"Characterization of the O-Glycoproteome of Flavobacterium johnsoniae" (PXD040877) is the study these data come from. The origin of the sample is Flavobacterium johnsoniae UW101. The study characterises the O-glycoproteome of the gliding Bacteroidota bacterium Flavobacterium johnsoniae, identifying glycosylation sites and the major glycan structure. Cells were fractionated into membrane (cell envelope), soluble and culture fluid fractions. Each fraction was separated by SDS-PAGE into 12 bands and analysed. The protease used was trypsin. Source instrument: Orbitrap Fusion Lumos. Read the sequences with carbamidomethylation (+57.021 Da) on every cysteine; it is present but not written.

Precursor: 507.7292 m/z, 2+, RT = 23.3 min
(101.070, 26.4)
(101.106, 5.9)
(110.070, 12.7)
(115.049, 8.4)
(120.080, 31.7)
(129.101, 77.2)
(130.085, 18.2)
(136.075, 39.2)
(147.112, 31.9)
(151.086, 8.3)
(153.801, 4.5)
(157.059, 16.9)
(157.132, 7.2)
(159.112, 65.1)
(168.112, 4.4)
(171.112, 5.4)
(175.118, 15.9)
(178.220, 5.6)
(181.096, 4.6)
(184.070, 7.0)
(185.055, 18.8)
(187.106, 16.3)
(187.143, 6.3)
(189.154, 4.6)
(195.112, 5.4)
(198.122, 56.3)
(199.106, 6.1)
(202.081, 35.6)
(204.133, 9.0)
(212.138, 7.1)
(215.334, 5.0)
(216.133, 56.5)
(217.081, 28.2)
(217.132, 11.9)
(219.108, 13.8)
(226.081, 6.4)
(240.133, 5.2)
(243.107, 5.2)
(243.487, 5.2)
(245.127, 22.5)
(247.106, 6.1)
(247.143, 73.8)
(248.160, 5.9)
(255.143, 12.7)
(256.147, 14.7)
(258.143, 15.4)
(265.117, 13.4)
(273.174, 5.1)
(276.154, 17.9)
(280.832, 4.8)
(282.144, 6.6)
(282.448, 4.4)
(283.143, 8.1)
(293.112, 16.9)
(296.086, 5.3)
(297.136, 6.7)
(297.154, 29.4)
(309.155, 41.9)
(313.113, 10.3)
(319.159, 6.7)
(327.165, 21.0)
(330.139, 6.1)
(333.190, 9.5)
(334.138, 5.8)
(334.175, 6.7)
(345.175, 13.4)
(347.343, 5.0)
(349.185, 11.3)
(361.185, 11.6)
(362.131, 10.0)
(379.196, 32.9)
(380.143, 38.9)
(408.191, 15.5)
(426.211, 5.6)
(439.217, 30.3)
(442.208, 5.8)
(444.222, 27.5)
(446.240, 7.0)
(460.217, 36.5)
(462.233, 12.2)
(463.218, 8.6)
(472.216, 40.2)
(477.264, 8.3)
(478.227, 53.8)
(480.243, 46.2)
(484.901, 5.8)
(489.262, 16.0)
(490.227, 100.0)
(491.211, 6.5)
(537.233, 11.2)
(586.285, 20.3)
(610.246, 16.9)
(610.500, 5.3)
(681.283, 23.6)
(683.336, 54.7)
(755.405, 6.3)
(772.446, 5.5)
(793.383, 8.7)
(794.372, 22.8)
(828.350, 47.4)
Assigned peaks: imm Q (101.070) | imm K (101.106) | imm F (120.080) | y1-H2O (129.101) | y1-NH3 (130.085) | y1 (147.112) | a2 (159.112) | b2 (187.106) | y2 (204.133) | y3 (319.159) | b3 (334.175) | y5 (610.246) | y6 (681.283) | y7 (828.350)
Sequence: SVFAM(diox)QDGK
Reliability: 40%
Lower-ranked matches: another sequence or form - 60%